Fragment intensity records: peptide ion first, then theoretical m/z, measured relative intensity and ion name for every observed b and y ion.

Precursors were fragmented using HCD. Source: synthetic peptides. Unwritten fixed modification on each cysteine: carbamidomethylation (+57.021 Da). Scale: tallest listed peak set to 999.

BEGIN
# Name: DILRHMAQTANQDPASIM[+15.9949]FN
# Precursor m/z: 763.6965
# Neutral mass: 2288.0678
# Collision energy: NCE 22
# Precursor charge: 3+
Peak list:
#1 133.061 291 "y1"
#2 280.129 500 "y2"
#3 427.165 208 "y3"
#4 540.249 42 "y4"
#5 690.346 83 "b12^2+"
#6 747.860 333 "b13^2+"
#7 795.371 83 "y7"
#8 831.904 250 "b15^2+"
#9 875.420 208 "b16^2+"
#10 931.963 291 "b17^2+"
#11 1005.480 999 "b18^2+"
#12 1079.014 250 "b19^2+"
END

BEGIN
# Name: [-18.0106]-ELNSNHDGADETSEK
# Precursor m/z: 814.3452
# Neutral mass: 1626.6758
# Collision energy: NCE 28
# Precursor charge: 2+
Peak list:
#1 147.113 669 "y1"
#2 225.123 80 "b2"
#3 276.155 410 "y2"
#4 339.166 509 "b3"
#5 363.187 729 "y3"
#6 426.198 180 "b4"
#7 464.235 619 "y4"
#8 518.210 30 "b10^2+"
#9 540.241 50 "b5"
#10 544.728 579 "y10^2+"
#11 582.731 70 "b11^2+"
#12 593.278 789 "y5"
#13 601.750 340 "y11^2+"
#14 633.255 80 "b12^2+"
#15 645.266 519 "y12^2+"
#16 677.300 599 "b6"
#17 702.287 440 "y13^2+"
#18 708.305 350 "y6"
#19 779.342 130 "y7"
#20 792.327 989 "b7"
#21 836.363 999 "y8"
#22 849.349 170 "b8"
#23 920.386 300 "b9"
#24 951.390 899 "y9"
#25 1035.413 769 "b10"
#26 1088.449 589 "y10"
#27 1164.455 480 "b11"
#28 1202.492 140 "y11"
#29 1265.503 200 "b12"
#30 1289.524 40 "y12"
#31 1352.535 140 "b13"
#32 1481.578 290 "b14"
END

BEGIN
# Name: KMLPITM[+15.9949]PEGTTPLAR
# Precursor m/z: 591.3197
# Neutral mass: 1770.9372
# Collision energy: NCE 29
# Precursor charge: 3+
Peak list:
#1 175.119 90 "y1"
#2 228.650 60 "y4^2+"
#3 246.156 20 "y2"
#4 260.143 30 "b2"
#5 279.174 40 "y5^2+"
#6 342.709 30 "b6^2+"
#7 359.240 20 "y3"
#8 373.227 300 "b3"
#9 416.227 50 "b7^2+"
#10 456.293 390 "y4"
#11 470.280 90 "b4"
#12 471.256 659 "y9^2+"
#13 529.275 20 "b9^2+"
#14 544.774 60 "y10^2+"
#15 557.341 190 "y5"
#16 583.364 240 "b5"
#17 595.298 30 "y11^2+"
#18 608.309 20 "b11^2+"
#19 658.388 140 "y6"
#20 684.411 170 "b6"
#21 700.366 270 "y13^2+"
#22 707.359 40 "b13^2+"
#23 715.410 979 "y7"
#24 756.908 30 "y14^2+"
#25 763.901 30 "b14^2+"
#26 799.420 20 "b15^2+"
#27 831.447 440 "b7"
#28 844.452 170 "y8"
#29 941.505 999 "y9"
#30 1057.542 30 "b9"
#31 1114.563 20 "b10"
#32 1215.611 10 "b11"
END

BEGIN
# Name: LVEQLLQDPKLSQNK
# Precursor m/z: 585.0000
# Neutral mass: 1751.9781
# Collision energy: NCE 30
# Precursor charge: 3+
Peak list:
#1 147.113 41 "y1"
#2 213.160 711 "b2"
#3 261.156 82 "y2"
#4 342.202 175 "b3"
#5 389.214 41 "y3"
#6 407.743 484 "y7^2+"
#7 465.256 103 "y8^2+"
#8 470.261 165 "b4"
#9 476.246 124 "y4"
#10 529.285 216 "y9^2+"
#11 583.345 51 "b5"
#12 585.828 731 "y10^2+"
#13 589.330 175 "y5"
#14 642.370 474 "y11^2+"
#15 706.399 371 "y12^2+"
#16 770.920 999 "y13^2+"
#17 814.478 536 "y7"
#18 820.454 237 "y14^2+"
#19 929.505 165 "y8"
#20 939.515 51 "b8"
#21 1057.564 165 "y9"
#22 1170.648 93 "y10"
END

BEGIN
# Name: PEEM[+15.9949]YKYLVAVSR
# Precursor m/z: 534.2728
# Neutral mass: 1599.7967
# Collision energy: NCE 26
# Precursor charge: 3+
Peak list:
#1 175.119 50 "y1"
#2 216.632 10 "y4^2+"
#3 227.103 220 "b2"
#4 262.151 80 "y2"
#5 266.166 60 "y5^2+"
#6 322.708 30 "y6^2+"
#7 356.145 90 "b3"
#8 361.219 260 "y3"
#9 397.673 90 "b6^2+"
#10 404.240 50 "y7^2+"
#11 432.257 979 "y4"
#12 468.287 40 "y8^2+"
#13 479.205 350 "b7^2+"
#14 503.181 130 "b4"
#15 531.325 999 "y5"
#16 535.747 380 "b8^2+"
#17 549.819 30 "y9^2+"
#18 585.281 120 "b9^2+"
#19 620.800 40 "b10^2+"
#20 623.337 60 "y10^2+"
#21 644.409 360 "y6"
#22 666.244 170 "b5"
#23 687.858 240 "y11^2+"
#24 752.379 260 "y12^2+"
#25 794.339 120 "b6"
#26 807.472 220 "y7"
#27 957.402 50 "b7"
#28 1070.486 40 "b8"
END

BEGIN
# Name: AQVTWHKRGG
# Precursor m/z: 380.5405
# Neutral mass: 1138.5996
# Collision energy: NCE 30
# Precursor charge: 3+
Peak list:
#1 200.103 382 "b2"
#2 277.662 542 "y5^2+"
#3 289.162 222 "y3"
#4 362.182 185 "b6^2+"
#5 370.701 654 "y6^2+"
#6 417.257 679 "y4"
#7 421.225 987 "y7^2+"
#8 470.759 950 "y8^2+"
#9 534.789 99 "y9^2+"
#10 554.316 999 "y5"
#11 723.357 37 "b6"
#12 740.395 432 "y6"
#13 841.443 296 "y7"
END

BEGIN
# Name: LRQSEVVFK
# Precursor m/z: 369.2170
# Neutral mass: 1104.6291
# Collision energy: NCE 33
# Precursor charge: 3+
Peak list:
#1 147.113 999 "y1"
#2 197.128 60 "y3^2+"
#3 199.629 40 "b3^2+"
#4 243.145 30 "b4^2+"
#5 270.192 360 "b2"
#6 294.181 999 "y2"
#7 307.666 30 "b5^2+"
#8 393.250 380 "y3"
#9 398.251 230 "b3"
#10 485.283 420 "b4"
#11 492.318 190 "y4"
#12 614.326 719 "b5"
#13 713.394 100 "b6"
END

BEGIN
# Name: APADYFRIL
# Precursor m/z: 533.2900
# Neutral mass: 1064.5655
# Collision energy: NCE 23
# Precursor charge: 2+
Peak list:
#1 132.102 30 "y1"
#2 169.097 190 "b2"
#3 240.134 80 "b3"
#4 245.186 20 "y2"
#5 355.161 80 "b4"
#6 356.213 10 "y5^2+"
#7 401.287 40 "y3"
#8 411.201 20 "b7^2+"
#9 449.245 20 "y7^2+"
#10 467.743 110 "b8^2+"
#11 497.771 999 "y8^2+"
#12 518.225 50 "b5"
#13 548.355 110 "y4"
#14 665.293 10 "b6"
#15 711.419 160 "y5"
#16 821.394 30 "b7"
#17 826.446 210 "y6"
#18 897.483 450 "y7"
#19 934.478 20 "b8"
#20 994.536 50 "y8"
END